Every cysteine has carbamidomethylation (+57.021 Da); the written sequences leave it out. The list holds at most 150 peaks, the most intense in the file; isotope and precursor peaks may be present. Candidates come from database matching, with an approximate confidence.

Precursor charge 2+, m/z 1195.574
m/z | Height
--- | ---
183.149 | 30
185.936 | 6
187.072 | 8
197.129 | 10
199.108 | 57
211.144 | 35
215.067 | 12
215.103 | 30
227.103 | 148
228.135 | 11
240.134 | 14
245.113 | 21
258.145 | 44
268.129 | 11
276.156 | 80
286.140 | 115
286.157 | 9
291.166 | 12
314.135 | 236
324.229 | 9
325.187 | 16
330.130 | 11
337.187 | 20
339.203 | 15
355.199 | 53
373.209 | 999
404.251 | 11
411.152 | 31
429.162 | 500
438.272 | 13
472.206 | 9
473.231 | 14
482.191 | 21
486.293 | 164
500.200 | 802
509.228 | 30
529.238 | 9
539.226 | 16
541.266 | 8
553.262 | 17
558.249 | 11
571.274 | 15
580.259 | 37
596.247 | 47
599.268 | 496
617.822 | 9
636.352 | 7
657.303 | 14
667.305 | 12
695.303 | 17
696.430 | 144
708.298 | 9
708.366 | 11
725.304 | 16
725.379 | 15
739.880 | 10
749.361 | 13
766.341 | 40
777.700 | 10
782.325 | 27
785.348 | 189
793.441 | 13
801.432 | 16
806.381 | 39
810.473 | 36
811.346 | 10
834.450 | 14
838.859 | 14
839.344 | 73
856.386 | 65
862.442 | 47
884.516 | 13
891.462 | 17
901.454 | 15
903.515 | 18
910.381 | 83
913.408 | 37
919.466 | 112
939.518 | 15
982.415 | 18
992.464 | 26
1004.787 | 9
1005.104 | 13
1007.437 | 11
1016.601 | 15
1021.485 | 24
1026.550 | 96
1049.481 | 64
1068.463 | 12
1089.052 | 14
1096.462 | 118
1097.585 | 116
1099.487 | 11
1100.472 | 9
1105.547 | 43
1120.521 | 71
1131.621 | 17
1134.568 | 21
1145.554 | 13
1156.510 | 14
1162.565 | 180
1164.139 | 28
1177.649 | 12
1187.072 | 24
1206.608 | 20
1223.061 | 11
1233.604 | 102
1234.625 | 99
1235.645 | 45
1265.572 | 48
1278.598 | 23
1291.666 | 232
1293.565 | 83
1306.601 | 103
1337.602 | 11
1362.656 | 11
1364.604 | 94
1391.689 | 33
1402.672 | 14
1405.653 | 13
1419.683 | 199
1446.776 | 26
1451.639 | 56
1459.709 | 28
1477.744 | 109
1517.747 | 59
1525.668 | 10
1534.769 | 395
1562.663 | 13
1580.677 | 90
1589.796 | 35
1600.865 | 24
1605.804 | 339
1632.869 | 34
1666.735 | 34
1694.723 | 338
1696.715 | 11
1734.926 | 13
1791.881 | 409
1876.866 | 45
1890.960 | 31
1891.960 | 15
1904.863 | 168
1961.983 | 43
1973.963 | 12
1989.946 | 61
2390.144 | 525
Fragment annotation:
y2 276.156
y3 373.209
y4 486.293
y6 696.430
y7 810.473
y8 939.518
y9 1026.550
y10 1097.585
y11++ 617.822
y12 1291.666
y13 1477.744
y14 1534.769
y15 1605.804
y16 1791.881
y17 1890.960
y18 1961.983
b2 215.067
b3 314.135
b4 429.162
b5 500.200
b6 599.268
b7 785.348
b8 856.386
b9 913.408
b10 1099.487
b11 1156.510
b12 1293.565
b13 1364.604
b14 1451.639
b15 1580.677
b16 1694.723
b18 1904.863
y2-H2O 258.145
y3-H2O 355.199
y7-NH3 793.441
y14-NH3 1517.747
b4-H2O 411.152
b5-H2O 482.191
b15-H2O 1562.663
b16-H2O++ 838.859
b16-NH3++ 839.344
b20-NH3++ 1049.481
a2 187.072
a3 286.140
a5 472.206
a6 571.274
a12 1265.572
a16 1666.735
a18 1876.866
precursor-NH3++ 1187.072
precursor 2390.144
internal PL-CO 183.149
internal PE-CO 199.108
internal PL 211.144
internal DV 215.103
internal PE 227.103
internal VW 286.157
internal PLL 324.229
internal NPL 325.187
internal DVD 330.130
internal NPLL 438.272
y17 isotope 1891.960
Shortlist: {"[+27.9949]-ADVDAVWAGWGHASENPLLPEK": "good"}
Modified residues: formylation on the N-terminus; Elemental formula: C108H156N28O34; Share of listed intensity explained: 76%; Cleavages seen: 18 of 21; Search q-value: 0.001; Protein match: Acetyl-CoA carboxylase (ACC1, Q00955); Protein positions: 141-162

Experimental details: The sample originates from Saccharomyces cerevisiae. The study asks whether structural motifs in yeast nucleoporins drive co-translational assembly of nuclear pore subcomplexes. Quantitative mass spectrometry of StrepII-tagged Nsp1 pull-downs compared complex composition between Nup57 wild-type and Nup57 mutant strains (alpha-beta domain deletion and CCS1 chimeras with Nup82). Sample conditions: material: affinity pull-down eluate. The protease here was trypsin. Analysis was carried out on Orbitrap Fusion Lumos. Fragments with a clear isotope pattern were recalculated as singly charged ions.